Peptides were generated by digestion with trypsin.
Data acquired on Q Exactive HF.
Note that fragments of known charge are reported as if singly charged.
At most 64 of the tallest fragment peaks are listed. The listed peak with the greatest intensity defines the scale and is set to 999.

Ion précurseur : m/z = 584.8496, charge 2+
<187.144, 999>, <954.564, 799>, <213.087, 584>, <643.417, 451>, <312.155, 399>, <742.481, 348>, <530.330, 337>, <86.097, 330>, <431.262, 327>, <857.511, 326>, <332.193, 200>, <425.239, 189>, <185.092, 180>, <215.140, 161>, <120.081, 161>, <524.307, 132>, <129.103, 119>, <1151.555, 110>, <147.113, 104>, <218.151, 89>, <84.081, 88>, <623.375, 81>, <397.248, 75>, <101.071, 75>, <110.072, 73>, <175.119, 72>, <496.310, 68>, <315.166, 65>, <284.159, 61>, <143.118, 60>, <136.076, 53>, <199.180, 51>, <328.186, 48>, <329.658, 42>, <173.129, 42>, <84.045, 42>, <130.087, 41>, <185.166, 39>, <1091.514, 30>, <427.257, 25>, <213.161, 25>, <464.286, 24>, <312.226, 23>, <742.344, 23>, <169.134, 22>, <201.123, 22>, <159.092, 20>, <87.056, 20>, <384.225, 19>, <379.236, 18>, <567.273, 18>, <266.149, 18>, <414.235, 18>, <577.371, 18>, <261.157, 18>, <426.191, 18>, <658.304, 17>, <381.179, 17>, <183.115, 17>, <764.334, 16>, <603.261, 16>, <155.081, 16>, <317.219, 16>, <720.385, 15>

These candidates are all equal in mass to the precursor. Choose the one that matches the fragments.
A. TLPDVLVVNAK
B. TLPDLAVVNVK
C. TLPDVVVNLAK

A = TLPDVLVVNAK. Ion types: b and y; matched: 10 for A, 5 for B and 7 for C.

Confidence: almost certain, 99%
Interpreted peaks:
a2	187.14
y9	954.56
int. PD	213.09
y6	643.42
int. PDV	312.16
y7	742.48
y5	530.33
imm. L/I	86.10
y4	431.26
y8	857.51
y3	332.19
int. LPDV	425.24
int. PD-28	185.09
b2	215.14
int. PDVLV	524.31
y1-18	129.10
y1	147.11
y2	218.15
imm. K-17	84.08
int. PDVLVV	623.38
y3-17	315.17
int. DVL	328.19
y1-17	130.09
int. VL-28	185.17
int. DVLV	427.26
int. VL	213.16
int. VLV	312.23
y2-17	201.12
imm. N	87.06
int. VVNA	384.23
y4-17	414.24